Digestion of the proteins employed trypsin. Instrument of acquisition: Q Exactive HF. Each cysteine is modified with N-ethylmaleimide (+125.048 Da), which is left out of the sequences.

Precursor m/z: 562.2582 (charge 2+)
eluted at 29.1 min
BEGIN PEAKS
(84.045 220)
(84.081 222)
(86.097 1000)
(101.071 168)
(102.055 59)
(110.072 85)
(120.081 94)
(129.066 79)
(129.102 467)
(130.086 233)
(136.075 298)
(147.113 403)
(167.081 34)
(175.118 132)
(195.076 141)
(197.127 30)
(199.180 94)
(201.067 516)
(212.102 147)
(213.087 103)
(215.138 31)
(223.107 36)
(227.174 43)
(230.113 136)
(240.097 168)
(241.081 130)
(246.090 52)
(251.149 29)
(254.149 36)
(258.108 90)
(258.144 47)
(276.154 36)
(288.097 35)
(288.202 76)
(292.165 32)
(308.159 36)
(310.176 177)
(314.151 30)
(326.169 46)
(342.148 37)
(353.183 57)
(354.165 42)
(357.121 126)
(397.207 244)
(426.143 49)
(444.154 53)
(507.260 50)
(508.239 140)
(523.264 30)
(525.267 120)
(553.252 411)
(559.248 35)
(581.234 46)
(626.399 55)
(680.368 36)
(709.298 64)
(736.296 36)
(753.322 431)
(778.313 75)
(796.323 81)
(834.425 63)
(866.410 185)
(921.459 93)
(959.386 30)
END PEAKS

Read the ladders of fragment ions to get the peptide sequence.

Given a precursor m/z of 562.2582 and a charge of 2+, the neutral mass equals 1122.502 Da.

We read the y series from the C-terminus, starting from water plus a proton (19.018):
y1 147.113: +128.095 = K
y2 310.176: +163.063 = Y
y3 397.207: +87.031 = S
y4 525.267: +128.060 = Q
y5 753.322: +228.055 = C(+125.05)
y6 866.410: +113.088 = L/I
Gap from the last y ion to MH+: 257.10 = a gap that fits A + W, or E + Q (order open)

Combined: {257.10}LCQSYK. These steps give only the mass of each gap. Each L may be isoleucine.

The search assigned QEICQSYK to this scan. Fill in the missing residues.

QE weighs 257.101, for the gap of 257.10.
Peptide mass: 1122.502 Da (calculated).

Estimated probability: 0.99
Peak identities: imm. E-H2O (84.045) | imm. K-NH3 (84.081) | imm. L/I (86.097) | a1 (101.071) | imm. E (102.055) | y1-H2O (129.102) | y1-NH3 (130.086) | imm. Y (136.075) | y1 (147.113) | a2 (230.113) | b2-H2O (240.097) | b2-NH3 (241.081) | b2 (258.108) | y2-H2O (292.165) | y2 (310.176) | IC-CO internal (314.151) | IC internal (342.148) | b3-H2O (353.183) | b3-NH3 (354.165) | CQ internal (357.121) | y3 (397.207) | CQS-H2O internal (426.143) | CQS internal (444.154) | y4-H2O (507.260) | y4-NH3 (508.239) | y4 (525.267) | p-H2O++ (553.252) | b4-H2O (581.234) | b5-H2O (709.298) | y5-NH3 (736.296) | y5 (753.322) | b6-H2O (796.323) | y6 (866.410) | b7-H2O (959.386)